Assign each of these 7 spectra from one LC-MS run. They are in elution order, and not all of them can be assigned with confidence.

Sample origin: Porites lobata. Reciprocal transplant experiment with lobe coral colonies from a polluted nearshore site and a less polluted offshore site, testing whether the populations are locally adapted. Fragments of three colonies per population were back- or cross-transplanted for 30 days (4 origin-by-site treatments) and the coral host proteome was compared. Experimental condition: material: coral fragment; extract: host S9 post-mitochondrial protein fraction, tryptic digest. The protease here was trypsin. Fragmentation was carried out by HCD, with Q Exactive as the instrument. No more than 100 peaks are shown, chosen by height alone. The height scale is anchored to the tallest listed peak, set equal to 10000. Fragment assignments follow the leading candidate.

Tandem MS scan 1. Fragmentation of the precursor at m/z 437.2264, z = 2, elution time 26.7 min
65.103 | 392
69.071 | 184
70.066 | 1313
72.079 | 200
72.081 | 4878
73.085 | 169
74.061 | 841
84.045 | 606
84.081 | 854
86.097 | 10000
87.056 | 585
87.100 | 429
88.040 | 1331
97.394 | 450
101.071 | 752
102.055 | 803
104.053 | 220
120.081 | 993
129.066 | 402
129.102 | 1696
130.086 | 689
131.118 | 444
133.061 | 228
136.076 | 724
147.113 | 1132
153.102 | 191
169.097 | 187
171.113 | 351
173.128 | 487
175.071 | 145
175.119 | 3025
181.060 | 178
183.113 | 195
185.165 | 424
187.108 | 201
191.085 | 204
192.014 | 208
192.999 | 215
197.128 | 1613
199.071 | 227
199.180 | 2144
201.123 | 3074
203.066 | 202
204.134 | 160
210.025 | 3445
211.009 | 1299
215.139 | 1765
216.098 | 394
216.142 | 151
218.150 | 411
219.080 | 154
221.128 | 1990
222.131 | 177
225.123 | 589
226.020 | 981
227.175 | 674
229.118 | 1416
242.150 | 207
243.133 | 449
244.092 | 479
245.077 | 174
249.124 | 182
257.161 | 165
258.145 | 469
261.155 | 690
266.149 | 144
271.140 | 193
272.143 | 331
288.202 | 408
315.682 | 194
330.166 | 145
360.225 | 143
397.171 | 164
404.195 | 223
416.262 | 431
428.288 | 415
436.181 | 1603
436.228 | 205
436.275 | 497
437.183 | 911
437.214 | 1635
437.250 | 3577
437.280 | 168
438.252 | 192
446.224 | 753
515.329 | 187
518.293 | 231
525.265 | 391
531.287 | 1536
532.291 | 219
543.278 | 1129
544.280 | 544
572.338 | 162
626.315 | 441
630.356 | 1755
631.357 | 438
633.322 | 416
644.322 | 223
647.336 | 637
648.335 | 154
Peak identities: 86.097 is immonium L/I, 72.081 is immonium V, 175.119 is y1, 630.356 is y5, 88.040 is immonium D, 102.055 is immonium E, 101.071 is immonium Q, 84.045 is immonium E-H2O, 87.056 is a1, 244.092 is b2, 631.357 is y5 isotope, 416.262 is y3, 87.100 is immonium L/I isotope, 288.202 is y2, 216.098 is a2, 315.682 is y5++, 515.329 is y4, 73.085 is immonium V isotope
Proposed sequence: NEDVQLR, tentative, 55%

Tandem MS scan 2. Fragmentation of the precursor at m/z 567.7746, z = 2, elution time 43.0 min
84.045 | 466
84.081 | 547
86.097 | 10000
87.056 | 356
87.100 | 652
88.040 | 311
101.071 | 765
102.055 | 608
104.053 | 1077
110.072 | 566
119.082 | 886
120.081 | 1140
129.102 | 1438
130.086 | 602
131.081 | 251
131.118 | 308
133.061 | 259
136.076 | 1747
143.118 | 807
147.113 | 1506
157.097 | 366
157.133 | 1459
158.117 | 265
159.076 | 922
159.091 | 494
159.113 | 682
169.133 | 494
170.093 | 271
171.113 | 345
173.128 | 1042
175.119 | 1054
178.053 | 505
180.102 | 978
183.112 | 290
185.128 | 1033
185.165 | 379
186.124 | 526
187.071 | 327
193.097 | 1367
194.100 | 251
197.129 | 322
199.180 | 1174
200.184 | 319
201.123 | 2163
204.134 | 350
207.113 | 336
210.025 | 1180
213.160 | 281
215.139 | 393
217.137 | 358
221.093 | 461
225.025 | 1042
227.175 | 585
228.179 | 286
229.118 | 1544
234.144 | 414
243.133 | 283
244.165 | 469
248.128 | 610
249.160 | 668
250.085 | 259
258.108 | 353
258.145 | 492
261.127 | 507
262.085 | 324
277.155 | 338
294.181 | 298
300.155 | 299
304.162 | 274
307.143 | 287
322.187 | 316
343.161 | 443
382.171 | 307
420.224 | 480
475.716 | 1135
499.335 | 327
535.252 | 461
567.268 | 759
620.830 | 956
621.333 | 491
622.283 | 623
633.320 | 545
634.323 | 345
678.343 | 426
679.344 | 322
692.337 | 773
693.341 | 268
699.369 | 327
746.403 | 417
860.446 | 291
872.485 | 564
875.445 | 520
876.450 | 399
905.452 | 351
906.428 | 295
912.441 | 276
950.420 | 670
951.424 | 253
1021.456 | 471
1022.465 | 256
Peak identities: no assignments
Proposed sequence: unknown

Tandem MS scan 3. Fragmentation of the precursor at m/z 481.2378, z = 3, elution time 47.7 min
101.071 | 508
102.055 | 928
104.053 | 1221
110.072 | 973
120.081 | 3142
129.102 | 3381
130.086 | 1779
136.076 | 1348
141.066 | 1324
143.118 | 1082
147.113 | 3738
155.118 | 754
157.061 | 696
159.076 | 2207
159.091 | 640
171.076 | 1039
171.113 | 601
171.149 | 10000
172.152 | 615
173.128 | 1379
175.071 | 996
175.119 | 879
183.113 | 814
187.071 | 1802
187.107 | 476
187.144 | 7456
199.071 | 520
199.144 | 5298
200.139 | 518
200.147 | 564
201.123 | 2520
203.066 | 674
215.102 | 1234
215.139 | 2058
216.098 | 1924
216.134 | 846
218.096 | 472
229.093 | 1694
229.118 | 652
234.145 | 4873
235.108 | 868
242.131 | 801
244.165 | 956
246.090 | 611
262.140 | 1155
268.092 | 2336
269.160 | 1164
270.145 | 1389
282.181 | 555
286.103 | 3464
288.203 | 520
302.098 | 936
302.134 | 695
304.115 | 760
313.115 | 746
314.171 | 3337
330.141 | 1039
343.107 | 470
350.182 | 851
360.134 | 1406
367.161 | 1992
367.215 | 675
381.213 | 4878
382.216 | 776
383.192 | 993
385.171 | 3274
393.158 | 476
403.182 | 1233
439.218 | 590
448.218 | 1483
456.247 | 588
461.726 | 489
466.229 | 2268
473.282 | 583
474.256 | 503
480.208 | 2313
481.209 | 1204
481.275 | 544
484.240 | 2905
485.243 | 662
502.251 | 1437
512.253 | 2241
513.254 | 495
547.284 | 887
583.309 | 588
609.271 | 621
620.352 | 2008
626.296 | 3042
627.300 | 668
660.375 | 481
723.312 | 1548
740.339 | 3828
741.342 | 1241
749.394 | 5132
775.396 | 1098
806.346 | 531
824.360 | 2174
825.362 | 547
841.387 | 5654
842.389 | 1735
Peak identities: no assignments
Proposed sequence: none found

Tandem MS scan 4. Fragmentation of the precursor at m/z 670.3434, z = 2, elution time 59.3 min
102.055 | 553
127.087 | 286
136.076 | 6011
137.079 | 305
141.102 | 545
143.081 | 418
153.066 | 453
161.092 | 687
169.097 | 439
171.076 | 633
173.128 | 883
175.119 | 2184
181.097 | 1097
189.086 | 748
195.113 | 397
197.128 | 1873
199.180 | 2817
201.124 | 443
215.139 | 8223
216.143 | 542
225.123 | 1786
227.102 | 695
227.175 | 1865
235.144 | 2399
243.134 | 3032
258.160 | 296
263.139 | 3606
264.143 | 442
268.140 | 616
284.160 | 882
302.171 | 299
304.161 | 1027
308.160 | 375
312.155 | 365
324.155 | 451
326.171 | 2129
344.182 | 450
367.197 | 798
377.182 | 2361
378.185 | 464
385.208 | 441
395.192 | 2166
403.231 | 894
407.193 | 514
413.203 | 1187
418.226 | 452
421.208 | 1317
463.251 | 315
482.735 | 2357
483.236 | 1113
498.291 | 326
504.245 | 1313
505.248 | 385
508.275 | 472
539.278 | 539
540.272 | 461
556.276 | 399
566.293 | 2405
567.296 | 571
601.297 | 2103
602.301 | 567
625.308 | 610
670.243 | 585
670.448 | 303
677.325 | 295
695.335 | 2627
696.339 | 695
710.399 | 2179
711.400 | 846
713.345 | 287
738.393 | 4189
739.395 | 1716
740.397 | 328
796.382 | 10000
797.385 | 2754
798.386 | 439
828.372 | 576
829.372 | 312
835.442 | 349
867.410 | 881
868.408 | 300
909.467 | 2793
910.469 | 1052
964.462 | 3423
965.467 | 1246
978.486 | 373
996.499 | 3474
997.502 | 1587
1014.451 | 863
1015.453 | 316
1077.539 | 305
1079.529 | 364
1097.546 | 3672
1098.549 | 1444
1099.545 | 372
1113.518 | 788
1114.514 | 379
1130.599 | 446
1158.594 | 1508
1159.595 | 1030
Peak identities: 796.382 is y6, 215.139 is a2, 136.076 is immonium Y, 1097.546 is y9, 263.139 is internal-YV, 996.499 is y8, 243.134 is b2, 909.467 is y7, 797.385 is y6 isotope, 695.335 is y5, 566.293 is y4, 235.144 is internal-YV-CO, 175.119 is y1, 326.171 is b3-H2O, 225.123 is b2-H2O, 997.502 is y8 isotope, 1098.549 is y9 isotope, 413.203 is b4-H2O, 910.469 is y7 isotope, 304.161 is y2, 403.231 is y3, 173.128 is internal-SL-CO, 284.160 is internal-LTS-H2O, 189.086 is internal-TS, 696.339 is y5 isotope, 161.092 is internal-TS-CO, 171.076 is internal-TS-H2O, 567.296 is y4 isotope, 102.055 is a1, 216.143 is a2 isotope, 540.272 is y9-H2O++, 344.182 is b3, 201.124 is internal-SL, 264.143 is internal-YV isotope, 798.386 is y6 2nd isotope, 978.486 is y8-H2O, 1099.545 is y9 2nd isotope, 1079.529 is y9-H2O, 137.079 is immonium Y isotope, 302.171 is internal-LTS, 677.325 is y5-H2O
Proposed sequence: ELTSLTEYVER, firm, 99%
Modifications: none | Molecular formula: C58H94N14O22 | Mass error: +4.1 ppm | Intensity explained: 58% | Cleavages seen: 9 of 10 | Residues the ladder does not order: E1-L2

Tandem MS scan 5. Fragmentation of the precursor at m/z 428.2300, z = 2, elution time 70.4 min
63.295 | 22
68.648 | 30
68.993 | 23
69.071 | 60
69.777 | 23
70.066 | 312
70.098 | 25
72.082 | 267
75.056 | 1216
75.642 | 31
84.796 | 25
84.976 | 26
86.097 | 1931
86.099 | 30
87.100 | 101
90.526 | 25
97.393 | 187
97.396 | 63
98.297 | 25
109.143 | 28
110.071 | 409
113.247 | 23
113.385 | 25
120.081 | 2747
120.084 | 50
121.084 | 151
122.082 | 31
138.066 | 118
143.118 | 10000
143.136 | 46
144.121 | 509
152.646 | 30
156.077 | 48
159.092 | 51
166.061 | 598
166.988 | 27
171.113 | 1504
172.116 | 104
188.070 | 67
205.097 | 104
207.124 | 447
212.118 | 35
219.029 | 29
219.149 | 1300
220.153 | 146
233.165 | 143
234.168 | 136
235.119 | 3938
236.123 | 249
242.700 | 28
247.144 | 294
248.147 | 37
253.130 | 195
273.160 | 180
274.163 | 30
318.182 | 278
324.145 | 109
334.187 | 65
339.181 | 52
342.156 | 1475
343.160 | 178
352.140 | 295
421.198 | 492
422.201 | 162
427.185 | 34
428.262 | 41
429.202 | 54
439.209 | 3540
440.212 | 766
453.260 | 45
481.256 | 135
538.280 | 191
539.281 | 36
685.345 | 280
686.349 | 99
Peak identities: no assignments
Proposed sequence: unknown

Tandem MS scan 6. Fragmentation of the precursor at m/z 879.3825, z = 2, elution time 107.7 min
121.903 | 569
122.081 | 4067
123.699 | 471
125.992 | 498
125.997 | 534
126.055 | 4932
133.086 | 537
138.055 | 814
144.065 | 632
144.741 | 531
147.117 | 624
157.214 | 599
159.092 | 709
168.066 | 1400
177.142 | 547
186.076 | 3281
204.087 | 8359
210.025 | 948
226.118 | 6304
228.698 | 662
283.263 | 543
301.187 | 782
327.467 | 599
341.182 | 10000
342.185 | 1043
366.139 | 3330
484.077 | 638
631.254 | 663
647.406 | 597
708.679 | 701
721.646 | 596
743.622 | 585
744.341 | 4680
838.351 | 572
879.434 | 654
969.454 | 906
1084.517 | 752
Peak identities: no assignments
Proposed sequence: no peptide assigned

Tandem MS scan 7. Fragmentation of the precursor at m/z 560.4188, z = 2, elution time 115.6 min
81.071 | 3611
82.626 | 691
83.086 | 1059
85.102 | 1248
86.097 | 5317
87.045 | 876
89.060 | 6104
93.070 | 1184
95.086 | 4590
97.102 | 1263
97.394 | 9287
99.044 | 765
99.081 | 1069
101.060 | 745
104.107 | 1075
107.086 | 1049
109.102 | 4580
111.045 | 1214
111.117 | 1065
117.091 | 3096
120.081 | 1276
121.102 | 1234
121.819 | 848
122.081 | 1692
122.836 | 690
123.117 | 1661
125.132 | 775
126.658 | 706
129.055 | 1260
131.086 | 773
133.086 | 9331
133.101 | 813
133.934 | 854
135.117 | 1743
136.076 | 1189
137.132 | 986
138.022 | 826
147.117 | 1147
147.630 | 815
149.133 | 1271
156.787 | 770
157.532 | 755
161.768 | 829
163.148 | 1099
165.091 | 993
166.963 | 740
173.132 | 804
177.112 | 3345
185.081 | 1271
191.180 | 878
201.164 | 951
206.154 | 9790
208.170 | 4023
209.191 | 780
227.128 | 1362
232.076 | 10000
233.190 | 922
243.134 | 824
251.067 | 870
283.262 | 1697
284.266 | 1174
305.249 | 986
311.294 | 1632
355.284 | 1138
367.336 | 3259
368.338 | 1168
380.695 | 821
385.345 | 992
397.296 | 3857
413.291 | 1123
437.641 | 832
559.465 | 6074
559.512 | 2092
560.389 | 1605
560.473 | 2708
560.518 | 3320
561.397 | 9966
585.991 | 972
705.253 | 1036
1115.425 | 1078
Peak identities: no assignments
Proposed sequence: not identified